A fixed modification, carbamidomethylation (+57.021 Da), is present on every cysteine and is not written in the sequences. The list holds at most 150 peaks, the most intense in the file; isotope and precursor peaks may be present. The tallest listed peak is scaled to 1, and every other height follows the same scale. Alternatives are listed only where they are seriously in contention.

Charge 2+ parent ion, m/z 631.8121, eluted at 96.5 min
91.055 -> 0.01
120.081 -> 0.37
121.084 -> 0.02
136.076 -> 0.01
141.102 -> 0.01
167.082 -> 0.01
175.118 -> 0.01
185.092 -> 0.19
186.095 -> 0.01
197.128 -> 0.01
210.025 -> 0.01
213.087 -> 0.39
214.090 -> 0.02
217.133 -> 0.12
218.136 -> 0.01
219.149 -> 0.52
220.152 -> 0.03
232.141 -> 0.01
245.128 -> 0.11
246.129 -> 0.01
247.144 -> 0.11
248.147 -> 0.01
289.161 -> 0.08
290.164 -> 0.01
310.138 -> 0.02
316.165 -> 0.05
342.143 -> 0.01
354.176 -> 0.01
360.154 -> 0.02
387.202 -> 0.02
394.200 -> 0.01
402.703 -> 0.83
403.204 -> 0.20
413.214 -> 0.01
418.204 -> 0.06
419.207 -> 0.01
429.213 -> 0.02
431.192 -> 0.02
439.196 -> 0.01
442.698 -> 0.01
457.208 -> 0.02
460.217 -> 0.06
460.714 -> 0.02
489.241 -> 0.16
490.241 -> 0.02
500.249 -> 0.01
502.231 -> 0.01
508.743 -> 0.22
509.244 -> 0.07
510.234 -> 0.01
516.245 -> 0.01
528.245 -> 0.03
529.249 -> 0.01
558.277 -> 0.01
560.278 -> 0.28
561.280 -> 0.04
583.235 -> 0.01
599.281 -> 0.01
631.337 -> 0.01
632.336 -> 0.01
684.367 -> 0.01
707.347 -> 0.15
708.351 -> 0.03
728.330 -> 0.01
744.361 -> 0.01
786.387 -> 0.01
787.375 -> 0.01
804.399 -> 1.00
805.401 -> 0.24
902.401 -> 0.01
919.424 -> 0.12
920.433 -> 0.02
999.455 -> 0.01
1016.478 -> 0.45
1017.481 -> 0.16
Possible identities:
1. FVPDPFAAEGGR, 99%
Mods: none
Formula: C58H83N15O17
Theoretical neutral mass: 1261.6091 Da
Mass error: +0.4 ppm
Cleavages seen: 11 of 11
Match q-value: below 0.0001
From protein: PvdL (pvdL, Q9I157)
Taxon: Pseudomonas aeruginosa
Order not fixed by the main ion series: none
Explained peaks:
y1: 175.118
y2: 232.141
y3: 289.161
y4: 418.204
y5: 489.241
y6: 560.278
y7: 707.347
y7++: 354.176
y8: 804.399
y8++: 402.703
y9: 919.424
y9++: 460.217
y10: 1016.478
y10++: 508.743
y11++: 558.277
b2: 247.144
y8-H2O: 786.387
y8-NH3: 787.375
y9-NH3: 902.401
y10-NH3: 999.455
a2: 219.149
int. PD-CO: 185.092
int. VP: 197.128
int. PD: 213.087
int. PF-CO: 217.133
int. PF: 245.128
int. PDP: 310.138
int. PFA: 316.165
int. DPF: 360.154
int. PFAA: 387.202
int. DPFA: 431.192
int. PDPF: 457.208
int. PFAAE: 516.245
int. PDPFA: 528.245
int. PDPFAA: 599.281
imm F: 120.081
imm F iso1: 121.084
int. PD-CO iso1: 186.095
int. PD iso1: 214.090
int. PF-CO iso1: 218.136
a2 iso1: 220.152
int. PF iso1: 246.129
b2 iso1: 248.147
y3 iso1: 290.164
y8++ iso1: 403.204
y4 iso1: 419.207
y9++ iso1: 460.714
y5 iso1: 490.241
y10++ iso1: 509.244
int. PDPFA iso1: 529.249
y6 iso1: 561.280
y7 iso1: 708.351
y8 iso1: 805.401
y9 iso1: 920.433
y10 iso1: 1017.481

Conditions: Species sampled: Pseudomonas aeruginosa PAO1. enzyme=trypsin. The mass spectrometer used for acquisition was Q Exactive.